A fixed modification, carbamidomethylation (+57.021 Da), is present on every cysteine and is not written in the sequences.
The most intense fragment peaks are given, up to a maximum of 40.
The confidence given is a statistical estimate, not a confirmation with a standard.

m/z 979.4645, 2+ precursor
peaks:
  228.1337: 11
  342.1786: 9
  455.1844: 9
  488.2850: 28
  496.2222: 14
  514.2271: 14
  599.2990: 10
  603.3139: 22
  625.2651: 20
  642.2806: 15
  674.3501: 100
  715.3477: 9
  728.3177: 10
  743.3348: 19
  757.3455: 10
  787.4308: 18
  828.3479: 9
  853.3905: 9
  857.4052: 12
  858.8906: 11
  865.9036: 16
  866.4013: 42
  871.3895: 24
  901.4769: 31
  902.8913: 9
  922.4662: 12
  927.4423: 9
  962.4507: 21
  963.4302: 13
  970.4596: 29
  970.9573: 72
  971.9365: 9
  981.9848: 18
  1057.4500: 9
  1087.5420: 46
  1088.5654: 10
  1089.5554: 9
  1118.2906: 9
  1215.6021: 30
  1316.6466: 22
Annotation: 488.2850 is y(5) | 603.3139 is y(6) | 674.3501 is y(7) | 787.4308 is y(8) | 901.4769 is y(9) | 1087.5420 is y(11) | 1215.6021 is y(12) | 1316.6466 is y(13) | 865.9036 is y(17)++ | 228.1337 is b(2) | 342.1786 is b(3) | 514.2271 is b(5) | 642.2806 is b(6) | 743.3348 is b(7) | 871.3895 is b(8) | 1057.4500 is b(10) | 599.2990 is y(12)-H2O++ | 496.2222 is b(5)-H2O | 625.2651 is b(6)-NH3 | 853.3905 is b(8)-H2O | 970.4596 is precursor-H2O++ | 970.9573 is precursor-NH3++
ID: NLNGDQTQGENIADNGGIK (prob. 99%)
Theoretical neutral mass: 1956.9137 Da
Precursor mass error: +0.4 ppm
Intensity explained: 71%
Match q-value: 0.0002
Order taken from the database: N1-L2, G4-D5, G9-E10, N15-K19

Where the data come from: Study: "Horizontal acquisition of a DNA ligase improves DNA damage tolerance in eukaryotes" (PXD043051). organism=Adineta vaga. Conditions of this sample: material: whole animal soluble protein extract. Digestion enzyme: trypsin. Spectra were acquired on timsTOF Pro.